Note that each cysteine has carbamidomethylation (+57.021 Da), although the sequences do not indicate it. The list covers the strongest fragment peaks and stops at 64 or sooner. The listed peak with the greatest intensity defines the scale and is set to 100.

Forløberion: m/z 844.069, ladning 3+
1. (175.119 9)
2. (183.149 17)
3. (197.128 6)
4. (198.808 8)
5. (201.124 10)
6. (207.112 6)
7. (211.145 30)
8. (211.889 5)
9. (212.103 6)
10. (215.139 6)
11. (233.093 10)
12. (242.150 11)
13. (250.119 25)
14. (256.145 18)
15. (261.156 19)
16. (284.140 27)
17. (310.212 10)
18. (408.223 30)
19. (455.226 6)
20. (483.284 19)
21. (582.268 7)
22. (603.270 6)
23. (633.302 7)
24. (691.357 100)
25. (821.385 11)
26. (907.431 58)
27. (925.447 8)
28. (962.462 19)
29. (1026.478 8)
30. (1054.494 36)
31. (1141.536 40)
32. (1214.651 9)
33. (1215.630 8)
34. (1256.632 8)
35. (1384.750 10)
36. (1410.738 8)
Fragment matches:
- internal SL, 201.12
- b2, 242.15
- internal PW-CO, 256.15
- y3, 261.16
- internal PW, 284.14
- y4, 408.22
- y6, 691.36
- y8, 907.43
- b8, 925.45
- b9, 1026.48
- y9, 1054.49
- y10, 1141.54
Candidate sequences:
1. LQGSTYFQTYSLSFSEPWFGGK [90%]
Modifications: none
Share of listed intensity explained: 59%
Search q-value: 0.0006
Precursor neutral mass: 2529.185 Da

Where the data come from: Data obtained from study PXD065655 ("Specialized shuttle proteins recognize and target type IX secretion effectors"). This sample is of Flavobacterium johnsoniae origin. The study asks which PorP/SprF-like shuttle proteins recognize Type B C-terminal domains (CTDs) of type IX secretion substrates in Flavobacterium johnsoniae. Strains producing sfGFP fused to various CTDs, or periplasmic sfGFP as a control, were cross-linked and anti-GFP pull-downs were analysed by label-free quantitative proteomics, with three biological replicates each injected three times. Sample conditions: strain: CJ1827 (streptomycin-resistant derivative of ATCC 17061); material: cell lysate; medium: Casitone Yeast Extract (CYE); extract: anti-GFP co-immunoprecipitation after DSSO cross-linking. The sample was digested using trypsin. MS/MS acquired on Q Exactive Plus. Where isotope peaks gave a fragment's charge, it was converted to its singly charged m/z.